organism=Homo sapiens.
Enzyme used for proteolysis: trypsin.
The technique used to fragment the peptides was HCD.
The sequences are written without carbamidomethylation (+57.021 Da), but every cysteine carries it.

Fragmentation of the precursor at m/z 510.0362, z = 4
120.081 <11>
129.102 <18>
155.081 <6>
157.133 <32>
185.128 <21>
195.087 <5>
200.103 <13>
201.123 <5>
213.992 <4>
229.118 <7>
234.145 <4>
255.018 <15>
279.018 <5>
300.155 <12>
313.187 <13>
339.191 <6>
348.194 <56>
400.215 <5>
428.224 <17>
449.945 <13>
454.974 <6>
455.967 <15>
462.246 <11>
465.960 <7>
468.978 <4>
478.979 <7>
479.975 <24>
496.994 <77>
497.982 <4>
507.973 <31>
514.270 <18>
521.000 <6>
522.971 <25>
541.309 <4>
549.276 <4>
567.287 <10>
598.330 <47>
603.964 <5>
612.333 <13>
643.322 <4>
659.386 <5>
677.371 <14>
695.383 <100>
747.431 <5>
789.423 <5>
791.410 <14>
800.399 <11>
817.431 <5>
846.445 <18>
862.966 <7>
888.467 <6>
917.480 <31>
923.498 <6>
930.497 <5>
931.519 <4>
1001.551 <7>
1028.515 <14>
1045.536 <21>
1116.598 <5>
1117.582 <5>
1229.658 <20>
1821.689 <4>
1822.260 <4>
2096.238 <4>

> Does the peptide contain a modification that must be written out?
No, none to report.

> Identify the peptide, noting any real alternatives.
LAQAGYRAVAIDLPGLGHSK
P(correct): 0.99

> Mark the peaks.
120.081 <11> unknown
129.102 <18> y1-H2O
155.081 <6> int PG
157.133 <32> a2
185.128 <21> b2
195.087 <5> int GH
200.103 <13> int AQ
201.123 <5> int ID-CO
213.992 <4> unknown
229.118 <7> int ID
234.145 <4> y2
255.018 <15> unknown
279.018 <5> unknown
300.155 <12> int AID
313.187 <13> b3
339.191 <6> y7-H2O++
348.194 <56> y7++
400.215 <5> unknown
428.224 <17> y4
449.945 <13> unknown
454.974 <6> unknown
455.967 <15> unknown
462.246 <11> y9++
465.960 <7> unknown
468.978 <4> unknown
478.979 <7> unknown
479.975 <24> unknown
496.994 <77> unknown
497.982 <4> unknown
507.973 <31> unknown
514.270 <18> unknown
521.000 <6> unknown
522.971 <25> unknown
541.309 <4> y5
549.276 <4> int PGLGHS
567.287 <10> unknown
598.330 <47> y6
603.964 <5> unknown
612.333 <13> unknown
643.322 <4> unknown
659.386 <5> unknown
677.371 <14> y7-H2O
695.383 <100> y7
747.431 <5> unknown
789.423 <5> unknown
791.410 <14> unknown
800.399 <11> unknown
817.431 <5> unknown
846.445 <18> unknown
862.966 <7> y17++
888.467 <6> unknown
917.480 <31> unknown
923.498 <6> y9
930.497 <5> unknown
931.519 <4> unknown
1001.551 <7> b10
1028.515 <14> unknown
1045.536 <21> unknown
1116.598 <5> unknown
1117.582 <5> unknown
1229.658 <20> b12
1821.689 <4> unknown
1822.260 <4> unknown
2096.238 <4> unknown

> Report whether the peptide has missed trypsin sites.
1, C-terminal to R7.

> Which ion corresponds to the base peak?
Ion: y7. m/z: 695.383. Corresponds to the last 7 residues (PGLGHSK), charge 1+.

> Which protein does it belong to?
Putative protein-lysine deacylase ABHD14B (ABHD14B, Q96IU4), residues 57 to 76.